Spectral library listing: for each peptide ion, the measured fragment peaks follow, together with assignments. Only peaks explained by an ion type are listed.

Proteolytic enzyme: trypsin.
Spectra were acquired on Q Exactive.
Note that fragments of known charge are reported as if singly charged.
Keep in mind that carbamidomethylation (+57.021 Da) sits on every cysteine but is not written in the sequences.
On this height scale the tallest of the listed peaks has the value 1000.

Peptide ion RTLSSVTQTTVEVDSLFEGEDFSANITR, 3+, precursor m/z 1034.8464
120.081=695 <imm. F>; 175.120=692 <y1>; 183.113=236 <int. LS-18>; 201.123=366 <int. LS>
229.119=295 <int. VE>; 230.114=163 <int. TQ>; 276.167=854 <y2>; 277.118=191 <int. FE>
373.216=187 <b7^2+>; 503.293=717 <y4>; 574.323=195 <y5>; 578.815=614 <b11-18^2+>
644.367=518 <b6>; 661.359=366 <y6>; 808.418=461 <y7>; 873.466=487 <b8>
923.450=320 <y8>; 1052.491=224 <y9>; 1057.572=370 <b10-18>; 1109.527=1000 <y10>
1174.635=319 <b11>; 1238.553=436 <y11>; 1385.619=894 <y12>; 1994.011=264 <b18>
Confidence in the match: 99%

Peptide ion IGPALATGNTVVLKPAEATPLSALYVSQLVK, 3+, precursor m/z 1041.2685
127.086=115 <int. GP-28>; 129.102=922 <y1-18>; 130.086=83 <y1-17>; 136.075=126 <imm. Y>
141.102=234 <int. PA-28>; 147.113=117 <y1>; 155.081=220 <int. GP>; 169.097=703 <int. PA>
171.113=67 <b2>; 183.149=183 <int. PL-28>; 185.128=59 <int. AL>; 201.123=66 <int. TV>
211.144=152 <int. PL>; 216.098=124 <int. NT>; 226.118=577 <int. GPA>; 242.186=180 <int. LK>
246.181=121 <y2>; 268.164=271 <b3>; 282.181=366 <int. PAL>; 298.140=248 <int. PAE>
298.175=82 <int. PLS>; 311.207=869 <a4>; 339.202=828 <b4>; 353.218=141 <int. PALA>
369.176=135 <int. PAEA>; 410.241=355 <y7-17^2+>; 424.291=522 <a5>; 426.234=76 <int. KPAE>
452.287=253 <b5>; 470.225=157 <int. PAEAT>; 482.295=62 <int. PLSAL>; 495.328=213 <a6>
511.287=58 <int. PALATG>; 523.327=171 <b6>; 574.355=270 <y5>; 606.359=66 <b7-18>
645.357=79 <int. PLSALY>; 673.424=189 <y6>; 836.484=297 <y7>; 878.459=86 <b10-18>
885.492=60 <y17-17^2+>; 949.570=139 <y8>; 978.530=52 <b11-17>; 995.536=82 <b11>
1020.594=92 <y9>; 1076.595=52 <b12-18>; 1094.606=138 <b12>; 1107.636=256 <y10>
1207.694=64 <b13>; 1317.775=1000 <y12>; 1392.283=112 <y27^2+>; 1418.800=144 <y13>
1489.844=74 <y14>; 1787.000=278 <y17>; 1915.081=221 <y18>; 2127.215=52 <y20>
2498.397=230 <y24>; 2599.456=329 <y25>; 2653.469=69 <y26-17>; 2670.495=532 <y26>
Confidence in the match: 99%